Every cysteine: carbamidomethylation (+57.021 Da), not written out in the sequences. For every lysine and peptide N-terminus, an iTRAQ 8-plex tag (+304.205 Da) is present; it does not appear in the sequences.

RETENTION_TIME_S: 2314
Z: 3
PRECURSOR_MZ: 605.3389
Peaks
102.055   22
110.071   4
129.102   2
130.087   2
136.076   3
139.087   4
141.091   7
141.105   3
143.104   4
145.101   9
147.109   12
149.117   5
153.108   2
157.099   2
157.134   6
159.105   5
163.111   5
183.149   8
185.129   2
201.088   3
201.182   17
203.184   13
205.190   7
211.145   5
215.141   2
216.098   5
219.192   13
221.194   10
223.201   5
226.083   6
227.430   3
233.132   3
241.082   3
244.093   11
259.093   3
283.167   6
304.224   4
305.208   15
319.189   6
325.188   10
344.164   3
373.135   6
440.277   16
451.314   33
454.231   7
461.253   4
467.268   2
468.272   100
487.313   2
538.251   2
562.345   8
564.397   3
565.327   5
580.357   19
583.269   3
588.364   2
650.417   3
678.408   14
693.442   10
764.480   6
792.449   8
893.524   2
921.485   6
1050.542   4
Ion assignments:
y1+ 451.314
y2+ 580.357
y3+ 693.442
y4+ 764.480
y5+ 893.524
b1+ 468.272
b2+ 565.327
b3+ 678.408
b4+ 792.449
b5+ 921.485
b6+ 1050.542
y2-H2O+ 562.345
a1+ 440.277
a3+ 650.417
internal AL-CO 157.134
internal AL 185.129
internal EA 201.088
internal NE-CO 216.098
internal NE-H2O 226.083
internal EE-H2O 241.082
internal NE 244.093
internal EE 259.093
internal PIN 325.188
internal NEE 373.135
internal PINEE 583.269
immonium E 102.055
immonium Y 136.076
intact tag 305.208
Top candidate: YPINEEALEK - confident
PTMs: only the fixed ones
Molecular formula: C68[13C]14H132N18[15N]2O25
Precursor mass error: -7.4 ppm
Cleavages seen: 9 of 9
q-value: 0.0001
Source protein: 1-phosphatidylinositol 4,5-bisphosphate phosphodiesterase gamma (PLCG1, A0A452FZB7)
Residues: 754-763
Stretches of unproven order: none

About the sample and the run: Sample organism: Capra hircus. The sample: strain: Anhui white goat; material: ovary; itraq mix: prepubertal and pubertal ovaries. Enzymatic digestion was performed using trypsin. Which instrument? Q Exactive HF.